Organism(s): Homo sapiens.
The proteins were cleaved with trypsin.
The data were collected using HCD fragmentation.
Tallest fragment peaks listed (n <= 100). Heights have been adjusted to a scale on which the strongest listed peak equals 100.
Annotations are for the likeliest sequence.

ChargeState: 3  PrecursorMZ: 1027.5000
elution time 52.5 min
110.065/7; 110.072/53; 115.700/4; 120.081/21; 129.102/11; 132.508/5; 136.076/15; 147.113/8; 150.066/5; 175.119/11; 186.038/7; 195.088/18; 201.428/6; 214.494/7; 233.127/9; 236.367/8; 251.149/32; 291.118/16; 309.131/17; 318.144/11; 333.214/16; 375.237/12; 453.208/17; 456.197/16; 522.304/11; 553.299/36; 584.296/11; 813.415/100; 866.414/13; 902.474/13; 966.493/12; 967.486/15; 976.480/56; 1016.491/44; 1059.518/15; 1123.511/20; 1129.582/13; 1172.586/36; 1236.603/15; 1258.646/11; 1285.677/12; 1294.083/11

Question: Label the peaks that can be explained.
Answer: 147.11 y(1), 333.21 y(3), 553.30 y(5), 813.42 y(7), 976.48 y(8), 1123.51 y(9), 1236.60 y(10), 195.09 b(2), 309.13 b(3), 456.20 b(4), 584.30 b(5), 1016.49 b(9), 1129.58 b(10), 866.41 b(15)++, 129.10 y(1)-H2O, 1059.52 y(9)-CH4SO, 1285.68 y(11)-CH4SO, 291.12 b(3)-H2O, 251.15 int(LH), 318.14 int(PYG), 453.21 int(DLHS), 110.07 immonium H, 120.08 immonium F, 136.08 immonium Y

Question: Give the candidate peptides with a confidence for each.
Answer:
1. HGNFKGFIDLHSYSQLLM[+15.9949]YPYGYSVK - 0.99

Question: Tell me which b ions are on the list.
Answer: b2, b3, b4, b5, b9, b10 and b15.

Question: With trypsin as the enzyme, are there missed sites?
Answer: The missed-cleavage count is 1, with no cut after K5.